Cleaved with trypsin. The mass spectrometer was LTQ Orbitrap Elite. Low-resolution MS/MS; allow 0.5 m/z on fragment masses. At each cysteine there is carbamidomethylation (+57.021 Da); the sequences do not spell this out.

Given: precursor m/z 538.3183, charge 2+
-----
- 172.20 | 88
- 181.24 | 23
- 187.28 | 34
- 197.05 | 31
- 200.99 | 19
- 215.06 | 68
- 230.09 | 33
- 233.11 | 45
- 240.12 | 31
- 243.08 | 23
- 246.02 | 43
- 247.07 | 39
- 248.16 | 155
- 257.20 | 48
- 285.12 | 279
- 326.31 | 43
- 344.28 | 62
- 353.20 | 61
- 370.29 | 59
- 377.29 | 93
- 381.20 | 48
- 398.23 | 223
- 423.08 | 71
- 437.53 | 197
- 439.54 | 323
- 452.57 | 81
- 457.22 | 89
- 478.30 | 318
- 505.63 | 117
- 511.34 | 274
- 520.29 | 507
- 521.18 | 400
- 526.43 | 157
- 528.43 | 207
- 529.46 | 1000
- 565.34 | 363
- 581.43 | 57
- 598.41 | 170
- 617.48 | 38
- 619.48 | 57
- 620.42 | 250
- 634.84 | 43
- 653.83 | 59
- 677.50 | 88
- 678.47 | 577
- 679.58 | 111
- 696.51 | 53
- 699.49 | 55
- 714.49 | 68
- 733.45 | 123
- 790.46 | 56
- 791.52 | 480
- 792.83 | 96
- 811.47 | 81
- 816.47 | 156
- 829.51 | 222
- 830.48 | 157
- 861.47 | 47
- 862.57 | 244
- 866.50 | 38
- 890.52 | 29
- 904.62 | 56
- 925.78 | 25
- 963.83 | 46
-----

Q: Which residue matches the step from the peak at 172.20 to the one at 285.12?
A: Observed 112.92, residue mass 113.08, matched to leucine or isoleucine (L/I).

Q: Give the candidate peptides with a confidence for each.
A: GNIIISTPEK[+4.0251]
Reliability: near certain, 98%

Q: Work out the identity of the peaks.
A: 172.20 [b2], 257.20 [a3], 285.12 [b3], 370.29 [a4], 377.29 [y3], 381.20 [b4-NH3], 398.23 [b4], 478.30 [y4], 511.34 [b5], 529.46 [prec-H2O++], 565.34 [y5], 581.43 [b6-NH3], 598.41 [b6], 678.47 [y6], 679.58 [y6 iso1], 699.49 [b7], 791.52 [y7], 904.62 [y8]

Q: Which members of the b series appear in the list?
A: b2, b3, b4, b5, b6 and b7.